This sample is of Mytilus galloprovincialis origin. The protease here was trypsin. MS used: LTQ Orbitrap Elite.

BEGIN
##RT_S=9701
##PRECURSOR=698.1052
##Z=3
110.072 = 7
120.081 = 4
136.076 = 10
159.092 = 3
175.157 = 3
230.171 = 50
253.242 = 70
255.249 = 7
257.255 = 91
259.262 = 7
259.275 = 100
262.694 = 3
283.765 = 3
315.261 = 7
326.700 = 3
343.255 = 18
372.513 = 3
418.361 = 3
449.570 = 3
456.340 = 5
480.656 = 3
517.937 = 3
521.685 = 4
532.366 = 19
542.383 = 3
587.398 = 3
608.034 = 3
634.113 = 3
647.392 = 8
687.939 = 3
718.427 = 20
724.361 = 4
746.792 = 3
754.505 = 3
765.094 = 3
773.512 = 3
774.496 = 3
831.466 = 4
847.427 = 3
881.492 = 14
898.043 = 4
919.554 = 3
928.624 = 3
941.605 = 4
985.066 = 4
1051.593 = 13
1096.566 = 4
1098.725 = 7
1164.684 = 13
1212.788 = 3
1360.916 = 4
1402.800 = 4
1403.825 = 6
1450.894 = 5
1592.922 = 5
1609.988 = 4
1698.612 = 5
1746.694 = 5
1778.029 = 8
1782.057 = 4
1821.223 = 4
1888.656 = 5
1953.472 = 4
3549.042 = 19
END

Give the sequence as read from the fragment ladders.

The 3+ precursor ion, m/z 698.1052, has neutral mass 2091.294 Da.

y ladder from the C-terminus, baseline water + proton = 19.018:
y(n) 532.366: +513.348 = a gap (could be K(+229.16) + R, in either order)
y(n) 647.392: +115.026 = D
y(n) 718.427: +71.035 = A
y(n) 881.492: +163.065 = Y
y(n) 1051.593: +170.101 = a gap (could be A + V, or G + L/I, in either order)
y(n) 1164.684: +113.091 = L/I
Going from the last y ion to the whole peptide (MH+): 927.62 = a gap that this step does not resolve

The b series goes from the N-terminus, and its starting value is a proton (1.007):
b1 343.255: +342.248 = L/I with the terminal +229.16
b2 456.340: +113.085 = L/I
b4 928.624: +472.284 = a gap (could be D + K(+229.16), in either order)
b6 1098.725: +170.101 = a gap (could be A + V, or G + L/I, in either order)

Joining the ladders at b 1098.725 and y 1051.593: 57.01 = G
Joining the ladders at b 1098.725 and y 881.492: 113.09 = L/I

What the steps support is [TMT6plex]-LL[gap 472.284]LGLYAD[gap 513.348]; they leave the rest open. Mass does not tell L from I, so L stands for either.

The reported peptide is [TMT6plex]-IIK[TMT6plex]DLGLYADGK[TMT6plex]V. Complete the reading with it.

The gap of 472.284 is K[TMT6plex]D, calculated 472.285.
The gap of 513.348 is GK[TMT6plex]V, calculated 513.348.
Whole peptide: calculated 2091.291 Da, measured 2091.294.

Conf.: 0.99
Annotation:
imm. Y	136.08
intact tag	230.17
a1+	315.26
b1+	343.26
b2+	456.34
y3+	532.37
y4+	647.39
b8++	687.94
y5+	718.43
y6+	881.49
b4+	928.62
y8+	1051.59
b6+	1098.73
y9+	1164.68